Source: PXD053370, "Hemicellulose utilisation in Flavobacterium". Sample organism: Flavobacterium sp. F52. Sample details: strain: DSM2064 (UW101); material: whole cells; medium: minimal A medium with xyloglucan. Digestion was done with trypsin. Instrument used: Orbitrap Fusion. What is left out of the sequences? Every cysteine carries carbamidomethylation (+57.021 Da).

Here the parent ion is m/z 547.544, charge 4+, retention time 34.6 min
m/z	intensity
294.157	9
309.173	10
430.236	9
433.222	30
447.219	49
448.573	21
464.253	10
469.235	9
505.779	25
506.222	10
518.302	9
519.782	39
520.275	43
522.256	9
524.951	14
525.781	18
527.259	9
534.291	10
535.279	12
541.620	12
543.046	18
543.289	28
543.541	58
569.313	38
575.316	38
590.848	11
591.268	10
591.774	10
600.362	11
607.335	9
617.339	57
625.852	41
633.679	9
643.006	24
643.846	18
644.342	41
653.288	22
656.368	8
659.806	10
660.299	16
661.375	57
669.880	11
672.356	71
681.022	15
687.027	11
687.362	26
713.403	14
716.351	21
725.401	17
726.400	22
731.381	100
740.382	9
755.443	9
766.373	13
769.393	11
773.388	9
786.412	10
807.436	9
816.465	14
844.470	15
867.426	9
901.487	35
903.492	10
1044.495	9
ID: RFELANIGHVIAQYKGENK - confident
Elemental formula: C98H155N29O28; Matched intensity: 60%; Cleavages seen: 14 of 18; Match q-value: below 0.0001; Neutral mass: 2186.147 Da; Order not shown by the fragments: R1-E3, L4-A5, G16-E17
Fragment annotation:
294.157	9	internal GHV
309.173	10	b5^2+
430.236	9	none
433.222	30	b3
447.219	49	y4
448.573	21	y12^3+
464.253	10	none
469.235	9	y8^2+
505.779	25	none
506.222	10	none
518.302	9	none
519.782	39	b9^2+
520.275	43	none
522.256	9	none
524.951	14	none
525.781	18	y9^2+
527.259	9	none
534.291	10	none
535.279	12	none
541.620	12	none
543.046	18	prec-18^4+
543.289	28	prec-17^4+
543.541	58	prec-17^4+ iso1
569.313	38	b10^2+
575.316	38	y5
590.848	11	none
591.268	10	none
591.774	10	none
600.362	11	none
607.335	9	none
617.339	57	b5
625.852	41	b11^2+
633.679	9	none
643.006	24	b17^3+
643.846	18	y11^2+
644.342	41	none
653.288	22	none
656.368	8	none
659.806	10	none
660.299	16	none
661.375	57	b12^2+
669.880	11	none
672.356	71	y12^2+
681.022	15	b18^3+
687.027	11	none
687.362	26	none
713.403	14	none
716.351	21	none
725.401	17	b13^2+
726.400	22	none
731.381	100	b6
740.382	9	none
755.443	9	none
766.373	13	none
769.393	11	none
773.388	9	none
786.412	10	none
807.436	9	none
816.465	14	none
844.470	15	b7
867.426	9	none
901.487	35	b8
903.492	10	none
1044.495	9	none